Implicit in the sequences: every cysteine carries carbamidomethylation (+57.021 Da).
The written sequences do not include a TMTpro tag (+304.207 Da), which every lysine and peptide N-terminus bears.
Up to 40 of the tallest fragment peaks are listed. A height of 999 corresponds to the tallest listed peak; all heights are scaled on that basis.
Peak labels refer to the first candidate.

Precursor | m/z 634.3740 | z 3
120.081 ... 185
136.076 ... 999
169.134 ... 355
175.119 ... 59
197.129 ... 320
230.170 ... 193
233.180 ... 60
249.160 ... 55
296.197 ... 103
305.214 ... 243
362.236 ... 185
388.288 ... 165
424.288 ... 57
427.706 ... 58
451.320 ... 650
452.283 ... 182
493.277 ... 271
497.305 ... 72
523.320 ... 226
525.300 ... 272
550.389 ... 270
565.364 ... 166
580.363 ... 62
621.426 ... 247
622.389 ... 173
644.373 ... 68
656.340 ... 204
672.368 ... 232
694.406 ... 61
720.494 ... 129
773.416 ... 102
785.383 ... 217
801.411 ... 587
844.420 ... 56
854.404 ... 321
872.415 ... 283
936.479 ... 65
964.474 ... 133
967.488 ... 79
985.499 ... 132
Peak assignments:
y(1): 451.320
y(2): 550.389
y(3): 621.426
y(4): 720.494
b(1): 362.236
b(2): 493.277
b(3): 656.340
b(4): 785.383
b(5): 872.415
b(6): 985.499
b(5)-H2O: 854.404
b(6)-H2O: 967.488
a(5): 844.420
internal-PV-CO: 169.134
internal-PV: 197.129
internal-PVV: 296.197
imm(Y): 136.076
intact tag: 305.214
Peptide call: GMYESLPVVAVK (0.99)
Modified residues: only the fixed ones; Formula: C75[13C]14H147N15[15N]4O23S; Precursor error: +0.7 ppm; Cleavages seen: 10 of 11; Neutral mass: 1900.100 Da; Stretches of unproven order: P7-V8

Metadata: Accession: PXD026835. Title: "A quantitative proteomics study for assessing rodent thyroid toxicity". Taxon: Rattus norvegicus. Male Wistar rats were fed the direct thyroid toxicant propylthiouracil or the indirect toxicant phenytoin at two doses for 2 or 4 weeks, or 4 weeks plus 2 weeks recovery, with vehicle-diet controls, to study thyroid toxicity by multi-omics. Liver and thyroid proteomes were measured in TMTpro 16-plex mixes, each combining treatment groups, controls and a pooled reference. The runs here are the two fractions of one liver TMT mix. Sample details: strain: Wistar (RjHan:WI), male; material: liver; fraction: 1. Proteolysis: trypsin. Instrument = Q Exactive HF; fragmentation = HCD.